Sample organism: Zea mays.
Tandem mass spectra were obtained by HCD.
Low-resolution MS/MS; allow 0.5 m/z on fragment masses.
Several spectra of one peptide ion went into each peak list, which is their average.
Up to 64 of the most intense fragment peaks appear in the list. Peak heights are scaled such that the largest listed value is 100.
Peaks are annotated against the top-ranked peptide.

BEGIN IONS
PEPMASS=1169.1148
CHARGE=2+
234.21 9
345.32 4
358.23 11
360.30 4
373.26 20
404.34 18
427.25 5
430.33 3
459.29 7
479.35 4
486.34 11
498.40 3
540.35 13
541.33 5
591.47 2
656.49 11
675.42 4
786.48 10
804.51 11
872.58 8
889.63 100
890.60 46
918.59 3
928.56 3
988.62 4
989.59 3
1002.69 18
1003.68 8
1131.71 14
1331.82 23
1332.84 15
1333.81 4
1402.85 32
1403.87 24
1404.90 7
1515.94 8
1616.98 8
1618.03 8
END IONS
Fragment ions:
  234.21 y2+ +SK
  404.34 y4+ +GL
  889.63 y8+
  1002.69 y9+ +I
  1131.71 y10+ +E
  1331.82 y12+ +AE
  1402.85 y13+ +A
  1515.94 y14+ +I
  1616.98 y15+ +T
  872.58 y8-NH3+
  540.35 b5-H2O+
  804.51 b7-H2O+
  918.59 b8-NH3+
  988.62 b9-H2O+
  890.60 y8+ 13C
  1003.68 y9+ 13C
  1332.84 y12+ 13C
  1403.87 y13+ 13C
  1618.03 y15+ 13C
First choice: VDELTYTIAAEEIPFQLGLSK
Probability correct: 0.99
PTMs: none; Theoretical neutral mass: 2336.2151 Da; Matched intensity: 75%; Bond coverage: 9 of 20; Order taken from the database: V1-Y6, A10-E11, P14-L17, G18-L19, S20-K21